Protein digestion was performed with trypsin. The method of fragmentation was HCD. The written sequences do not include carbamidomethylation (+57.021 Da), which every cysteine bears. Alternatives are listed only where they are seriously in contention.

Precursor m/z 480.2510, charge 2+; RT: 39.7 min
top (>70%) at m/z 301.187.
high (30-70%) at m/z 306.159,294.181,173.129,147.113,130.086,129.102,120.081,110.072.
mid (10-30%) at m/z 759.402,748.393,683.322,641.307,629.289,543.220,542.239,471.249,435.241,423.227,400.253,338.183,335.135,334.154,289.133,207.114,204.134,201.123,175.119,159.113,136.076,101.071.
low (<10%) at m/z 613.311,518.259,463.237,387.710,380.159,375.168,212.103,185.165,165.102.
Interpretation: QGPNYVPGK
Reliability: very strong
Mods: none
Calculated mass: 958.4872 Da
Explained intensity: 45%
Precursor neutral mass: 958.487 Da
Order taken from the database: Q1-G2, P3-Y5
Peak assignments:
ion	m/z
y1	147.113
y2	204.134
y3	301.187
y4	400.253
y7++	387.710
y1-H2O	129.102
y1-NH3	130.086
b4-NH3	380.159
b5-H2O	542.239
b5-NH3	543.220
b6-H2O	641.307
a1	101.071
precursor-H2O++	471.249
int. PNY	375.168
Imm-Y	136.076